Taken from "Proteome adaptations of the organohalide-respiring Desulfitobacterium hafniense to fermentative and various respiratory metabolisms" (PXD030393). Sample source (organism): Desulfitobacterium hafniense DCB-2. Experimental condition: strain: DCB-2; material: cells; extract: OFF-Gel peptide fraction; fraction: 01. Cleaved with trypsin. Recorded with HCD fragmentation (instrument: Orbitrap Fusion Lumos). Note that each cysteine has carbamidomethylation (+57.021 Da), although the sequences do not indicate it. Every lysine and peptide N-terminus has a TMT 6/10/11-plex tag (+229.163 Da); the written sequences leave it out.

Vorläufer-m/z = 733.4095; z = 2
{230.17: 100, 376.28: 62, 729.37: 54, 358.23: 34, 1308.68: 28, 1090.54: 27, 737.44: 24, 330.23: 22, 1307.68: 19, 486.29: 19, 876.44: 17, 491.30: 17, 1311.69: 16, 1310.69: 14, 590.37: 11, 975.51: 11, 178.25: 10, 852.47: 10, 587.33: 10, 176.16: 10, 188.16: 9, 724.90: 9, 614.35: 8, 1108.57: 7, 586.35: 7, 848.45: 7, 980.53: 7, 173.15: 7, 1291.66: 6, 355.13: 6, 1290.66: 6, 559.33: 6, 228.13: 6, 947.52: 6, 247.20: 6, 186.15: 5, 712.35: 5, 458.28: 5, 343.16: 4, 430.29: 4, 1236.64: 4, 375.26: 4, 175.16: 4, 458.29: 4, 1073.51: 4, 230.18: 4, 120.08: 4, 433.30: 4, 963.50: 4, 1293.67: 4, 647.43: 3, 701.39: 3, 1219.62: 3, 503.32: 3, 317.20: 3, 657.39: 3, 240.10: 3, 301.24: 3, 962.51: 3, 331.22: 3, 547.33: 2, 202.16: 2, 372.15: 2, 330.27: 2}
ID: QQQDFVDK
Chance of being right: 0.99
Formula: C59[13C]8H106N14[15N]2O20
Precursor mass error: +4.5 ppm
Bond coverage: 7 of 7
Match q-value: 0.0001
From protein: Transcriptional regulator, PadR-like family (Dhaf_0503, B8FU21)
Species: Desulfitobacterium hafniense
Observed mass: 1464.804 Da
Stretches of unproven order: none
Assignments: 376.28 = y1 | 491.30 = y2 | 590.37 = y3 | 737.44 = y4 | 852.47 = y5 | 980.53 = y6 | 358.23 = b1 | 486.29 = b2 | 614.35 = b3 | 729.37 = b4 | 876.44 = b5 | 975.51 = b6 | 1090.54 = b7 | 962.51 = y6-H2O | 963.50 = y6-NH3 | 712.35 = b4-NH3 | 1073.51 = b7-NH3 | 330.23 = a1 | 458.29 = a2 | 586.35 = a3 | 848.45 = a5 | 947.52 = a6 | 724.90 = prec-NH3++ | 372.15 = int(QQD) | 120.08 = Imm-F | 230.17 = intact tag